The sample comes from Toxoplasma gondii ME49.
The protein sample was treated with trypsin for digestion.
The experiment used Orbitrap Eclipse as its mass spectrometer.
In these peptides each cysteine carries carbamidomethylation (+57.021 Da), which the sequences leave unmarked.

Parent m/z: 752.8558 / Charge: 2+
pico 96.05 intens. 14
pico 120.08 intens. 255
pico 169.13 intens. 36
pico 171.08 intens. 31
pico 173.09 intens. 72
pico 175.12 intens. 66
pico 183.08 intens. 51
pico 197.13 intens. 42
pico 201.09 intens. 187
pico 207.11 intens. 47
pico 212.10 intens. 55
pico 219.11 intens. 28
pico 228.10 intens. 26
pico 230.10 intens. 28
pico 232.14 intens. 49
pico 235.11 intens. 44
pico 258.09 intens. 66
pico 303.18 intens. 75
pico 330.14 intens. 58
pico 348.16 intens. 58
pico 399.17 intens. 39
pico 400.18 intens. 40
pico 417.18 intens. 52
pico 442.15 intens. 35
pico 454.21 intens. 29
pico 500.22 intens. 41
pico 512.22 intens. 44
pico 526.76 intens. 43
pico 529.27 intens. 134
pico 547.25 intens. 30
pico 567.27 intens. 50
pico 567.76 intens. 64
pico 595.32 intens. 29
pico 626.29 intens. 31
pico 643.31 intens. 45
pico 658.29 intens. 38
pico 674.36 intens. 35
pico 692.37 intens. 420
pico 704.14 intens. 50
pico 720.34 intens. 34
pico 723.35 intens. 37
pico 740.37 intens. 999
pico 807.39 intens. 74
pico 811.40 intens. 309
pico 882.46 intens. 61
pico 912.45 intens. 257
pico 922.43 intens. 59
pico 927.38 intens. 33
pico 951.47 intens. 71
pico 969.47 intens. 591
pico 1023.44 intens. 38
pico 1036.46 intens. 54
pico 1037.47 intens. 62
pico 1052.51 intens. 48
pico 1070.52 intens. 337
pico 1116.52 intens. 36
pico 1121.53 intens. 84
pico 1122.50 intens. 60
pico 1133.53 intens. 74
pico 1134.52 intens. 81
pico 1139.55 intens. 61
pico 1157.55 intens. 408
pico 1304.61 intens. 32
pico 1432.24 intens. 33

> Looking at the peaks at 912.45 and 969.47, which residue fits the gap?
The residue matching the gap of 57.02 is glycine (G), residue mass 57.02.

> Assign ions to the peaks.
y1 +R at 175.12 | y2 +G at 232.14 | y3 +A at 303.18 | y5 +PE at 529.27 | y6 +N at 643.31 | y7 +P at 740.37 | y8 +A at 811.40 | y9 +T at 912.45 | y10 +G at 969.47 | y11 +T at 1070.52 | y12 +S at 1157.55 | b2 +EA at 201.09 | b3 +F at 348.16 | y6-NH3 at 626.29 | y10-H2O at 951.47 | y11-H2O at 1052.51 | y11-H2O++ at 526.76 | y12-H2O at 1139.55 | b2-H2O at 183.08 | b3-H2O at 330.14 | b4-H2O at 417.18 | a2 at 173.09 | internal FS-CO at 207.11 | internal PN at 212.10 | internal AF at 219.11 | internal FS at 235.11 | immonium F at 120.08

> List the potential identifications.
EAFSTGTAPNPEAGR [secure]
Another precursor seems to contribute: VPCPQHSTTNPNDDPSFVSR, charge 3, m/z 752.34; its peaks: b2 at 197.13 | b4 at 454.21 | y5 at 595.32 | y6 at 692.37 | y8 at 922.43 | b10 at 1122.50 | y10 at 1133.53